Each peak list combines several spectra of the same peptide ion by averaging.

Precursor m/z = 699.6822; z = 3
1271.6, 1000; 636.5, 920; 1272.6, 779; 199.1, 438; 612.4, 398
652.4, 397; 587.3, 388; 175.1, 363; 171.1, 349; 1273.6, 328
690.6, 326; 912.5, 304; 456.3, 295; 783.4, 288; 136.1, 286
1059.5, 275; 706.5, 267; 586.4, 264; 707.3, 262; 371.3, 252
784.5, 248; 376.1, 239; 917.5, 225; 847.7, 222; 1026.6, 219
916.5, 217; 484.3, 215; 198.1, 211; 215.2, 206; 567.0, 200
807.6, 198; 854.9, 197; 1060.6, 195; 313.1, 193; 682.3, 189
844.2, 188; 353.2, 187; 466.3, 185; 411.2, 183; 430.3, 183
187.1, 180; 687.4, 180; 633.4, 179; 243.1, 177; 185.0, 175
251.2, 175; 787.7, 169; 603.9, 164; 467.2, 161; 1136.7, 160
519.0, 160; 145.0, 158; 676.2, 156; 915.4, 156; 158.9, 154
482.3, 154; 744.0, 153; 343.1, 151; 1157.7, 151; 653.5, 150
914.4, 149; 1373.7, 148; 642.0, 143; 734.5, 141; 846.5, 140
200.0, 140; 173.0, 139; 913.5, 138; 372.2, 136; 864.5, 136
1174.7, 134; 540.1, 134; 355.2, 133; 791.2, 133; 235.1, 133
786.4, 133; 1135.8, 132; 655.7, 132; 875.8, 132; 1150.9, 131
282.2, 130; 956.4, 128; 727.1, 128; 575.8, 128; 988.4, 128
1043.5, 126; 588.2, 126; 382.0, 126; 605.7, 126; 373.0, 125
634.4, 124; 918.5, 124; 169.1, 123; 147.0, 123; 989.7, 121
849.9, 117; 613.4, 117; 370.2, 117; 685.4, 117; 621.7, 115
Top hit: PTTAIQLTPDFEMGEYKR
Match confidence: 99%
Elemental formula: C93H145N23O30S | Theoretical neutral mass: 2096.0248 Da | Explained intensity: 36% | Bonds covered: 11 of 17 | Protein: NADH-quinone oxidoreductase subunit I (nuoI, P0AFD6) | Position in protein: 110-127 | Organism: Escherichia coli | Residues the ladder does not order: P1-T2, T3-A4, L7-T8, P9-D10, G14-E15, Y16-K17
Fragment matches:
y10: 1271.6
y10++: 636.5
y10 isotope: 1272.6
b2: 199.1
b6: 612.4
y5: 652.4
y1: 175.1
a2: 171.1
y7: 912.5
y6: 783.4
imm Y: 136.1
y8: 1059.5
b4: 371.3
b5: 484.3
y13++ or b15-H2O++: 807.6
y8 isotope: 1060.6
b4-H2O: 353.2
y3: 466.3
y5 isotope: 653.5
y7 isotope: 913.5
b3-H2O: 282.2
b6 isotope: 613.4

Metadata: Species: Escherichia coli. Method used for fragmentation: HCD. Fragment tolerance: 0.5 m/z.